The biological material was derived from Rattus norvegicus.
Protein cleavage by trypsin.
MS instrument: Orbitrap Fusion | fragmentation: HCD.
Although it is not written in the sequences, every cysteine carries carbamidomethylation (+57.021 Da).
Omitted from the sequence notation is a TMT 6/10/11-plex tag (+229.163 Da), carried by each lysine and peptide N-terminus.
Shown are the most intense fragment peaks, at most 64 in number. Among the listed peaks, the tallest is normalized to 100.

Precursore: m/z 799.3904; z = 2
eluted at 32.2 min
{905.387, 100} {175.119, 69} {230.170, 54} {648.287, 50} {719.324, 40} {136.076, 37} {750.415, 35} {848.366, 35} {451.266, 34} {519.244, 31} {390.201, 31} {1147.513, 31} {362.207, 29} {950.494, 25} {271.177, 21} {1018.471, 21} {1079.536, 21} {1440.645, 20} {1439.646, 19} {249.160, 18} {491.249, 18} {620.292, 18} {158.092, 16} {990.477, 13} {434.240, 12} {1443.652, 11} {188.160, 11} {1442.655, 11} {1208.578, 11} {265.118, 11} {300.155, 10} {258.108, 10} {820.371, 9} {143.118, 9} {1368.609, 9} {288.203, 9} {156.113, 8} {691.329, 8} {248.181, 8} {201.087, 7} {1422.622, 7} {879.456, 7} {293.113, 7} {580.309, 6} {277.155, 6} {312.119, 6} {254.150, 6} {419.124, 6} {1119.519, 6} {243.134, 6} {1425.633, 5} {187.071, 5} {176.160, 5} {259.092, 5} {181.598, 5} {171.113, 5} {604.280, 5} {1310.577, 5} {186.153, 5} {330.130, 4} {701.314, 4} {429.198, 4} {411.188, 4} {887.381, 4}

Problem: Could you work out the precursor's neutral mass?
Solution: 1596.766 Da, i.e. (m/z − 1.00728) × 2.

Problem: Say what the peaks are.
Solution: 136.076 is imm. Y, 143.118 is int(GI-CO), 158.092 is y1-NH3, 171.113 is int(GI), 175.119 is y1, 187.071 is int(EG), 201.087 is int(EA), 230.170 is whole tag, 243.134 is int(IE), 249.160 is int(YL-CO), 258.108 is int(AEG), 259.092 is int(EE), 265.118 is int(EY-CO), 271.177 is y2-NH3, 277.155 is int(YL), 288.203 is y2, 293.113 is int(EY), 300.155 is int(EGI), 312.119 is int(EEA-H2O), 330.130 is int(EEA), 362.207 is a1, 390.201 is b1, 429.198 is int(EGIE), 434.240 is y3-NH3, 451.266 is y3, 491.249 is a2, 519.244 is b2, 580.309 is y4, 620.292 is a3, 648.287 is b3, 691.329 is a4, 701.314 is b4-H2O, 719.324 is b4, 750.415 is y6, 820.371 is a5, 848.366 is b5, 879.456 is y7, 887.381 is b6-H2O, 905.387 is b6, 950.494 is y8, 990.477 is a7, 1018.471 is b7, 1079.536 is y9, 1119.519 is a8, 1147.513 is b8, 1208.578 is y10, 1310.577 is b9

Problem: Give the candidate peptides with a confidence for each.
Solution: CEEAEGIEYLR
Probability: 0.99